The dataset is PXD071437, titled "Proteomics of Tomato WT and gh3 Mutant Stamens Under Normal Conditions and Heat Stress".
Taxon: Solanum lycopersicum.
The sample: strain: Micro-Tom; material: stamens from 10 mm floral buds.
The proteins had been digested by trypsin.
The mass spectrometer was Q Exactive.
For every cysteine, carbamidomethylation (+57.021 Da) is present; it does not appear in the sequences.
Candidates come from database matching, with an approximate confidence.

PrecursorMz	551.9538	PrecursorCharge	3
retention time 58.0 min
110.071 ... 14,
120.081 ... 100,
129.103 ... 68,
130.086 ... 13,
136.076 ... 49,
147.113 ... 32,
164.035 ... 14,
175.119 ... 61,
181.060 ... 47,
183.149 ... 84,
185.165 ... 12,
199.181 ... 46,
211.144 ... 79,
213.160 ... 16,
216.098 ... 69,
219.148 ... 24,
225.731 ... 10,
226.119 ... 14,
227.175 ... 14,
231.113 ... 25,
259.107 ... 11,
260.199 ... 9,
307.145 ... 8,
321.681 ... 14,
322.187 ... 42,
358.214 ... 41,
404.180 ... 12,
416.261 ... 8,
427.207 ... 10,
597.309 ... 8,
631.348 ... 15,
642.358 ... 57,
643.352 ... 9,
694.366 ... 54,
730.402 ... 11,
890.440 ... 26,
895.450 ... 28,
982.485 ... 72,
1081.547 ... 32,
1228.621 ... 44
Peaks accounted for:
y1 147.113
y2 260.199
y8 895.450
y9 982.485
y10 1081.547
y11 1228.621
b2 216.098
y1-H2O 129.103
y1-NH3 130.086
PLF internal 358.214
immonium F 120.081
immonium Y 136.076
What it could be:
  SQPLFVSGGDDYKIK	high
Modified residues: none
Formula: C75H116N18O24
Monoisotopic mass: 1652.8410 Da
Matched intensity: 43%
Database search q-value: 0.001
Measured neutral mass: 1652.840 Da
Order not shown by the fragments: S1-Q2, P3-L4, G8-K13